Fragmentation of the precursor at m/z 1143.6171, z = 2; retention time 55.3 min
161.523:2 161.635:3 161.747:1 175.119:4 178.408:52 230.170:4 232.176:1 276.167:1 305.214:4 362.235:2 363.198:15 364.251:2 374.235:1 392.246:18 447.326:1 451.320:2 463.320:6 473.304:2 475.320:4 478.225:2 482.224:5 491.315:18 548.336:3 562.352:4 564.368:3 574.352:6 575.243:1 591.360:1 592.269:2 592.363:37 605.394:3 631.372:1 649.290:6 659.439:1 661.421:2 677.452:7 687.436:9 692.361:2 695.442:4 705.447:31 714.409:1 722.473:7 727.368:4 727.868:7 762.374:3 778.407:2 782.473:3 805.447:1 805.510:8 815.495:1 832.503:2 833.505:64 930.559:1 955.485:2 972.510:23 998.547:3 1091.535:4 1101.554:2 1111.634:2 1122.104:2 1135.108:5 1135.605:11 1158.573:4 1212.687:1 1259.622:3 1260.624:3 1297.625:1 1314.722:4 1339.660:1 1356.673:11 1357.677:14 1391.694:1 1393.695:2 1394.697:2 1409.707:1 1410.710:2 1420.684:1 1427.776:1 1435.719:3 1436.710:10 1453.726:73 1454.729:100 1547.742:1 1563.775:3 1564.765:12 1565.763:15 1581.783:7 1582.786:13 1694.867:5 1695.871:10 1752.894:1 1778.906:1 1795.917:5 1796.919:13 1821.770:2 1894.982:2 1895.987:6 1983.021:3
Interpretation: [+304.2071]-SVTIQPPTGEPLLGNDSTR
ID confidence: firm, 99%
Calculated mass: 2285.2188 Da
Bond coverage: 17 of 18
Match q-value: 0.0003
Protein match: Vang-like protein 1 (VANGL1, Q8TAA9)
Protein positions: 45-63
Species: Homo sapiens
Labelled peaks:
  175.119 y1
  276.167 y2
  305.214 cleaved tag
  363.198 y3
  364.251 a1
  392.246 b1
  463.320 a2
  473.304 b2-H2O
  478.225 y4
  482.224 internal PPTGE
  491.315 b2
  564.368 a3
  574.352 b3-H2O
  575.243 y5-NH3
  592.269 y5
  592.363 b3
  649.290 y6
  677.452 a4
  687.436 b4-H2O
  705.447 b4
  727.368 y14++
  727.868 y14++ 13C
  762.374 y7
  805.510 a5
  815.495 b5-H2O
  833.505 b5
  930.559 b6
  955.485 y9-NH3
  972.510 y9
  1101.554 y10
  1111.634 b8-NH3
  1135.108 precursor-NH3++
  1135.605 precursor-NH3++ 13C
  1158.573 y11
  1259.622 y12
  1260.624 y12 13C
  1314.722 b10
  1339.660 y13-NH3
  1356.673 y13
  1357.677 y13 13C
  1435.719 y14-H2O
  1436.710 y14-NH3
  1453.726 y14
  1454.729 y14 13C
  1563.775 y15-H2O
  1564.765 y15-NH3
  1565.763 y15-NH3 13C
  1581.783 y15
  1582.786 y15 13C
  1694.867 y16
  1695.871 y16 13C
  1778.906 y17-NH3
  1795.917 y17
  1894.982 y18

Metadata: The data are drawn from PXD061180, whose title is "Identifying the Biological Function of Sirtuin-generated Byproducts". Species: Homo sapiens. Recorded for this sample: strain: HCT116; material: cell lysate; extract: soluble fraction after 48-58 °C heat gradient; multiplexed treatments: water control, O-acetyl-ADP-ribose, ADP-ribose, nicotinamide, NAD, AMP (1 mM each). Digestion protease: trypsin. The instrument in this experiment was Orbitrap Fusion Lumos; ions were fragmented by HCD.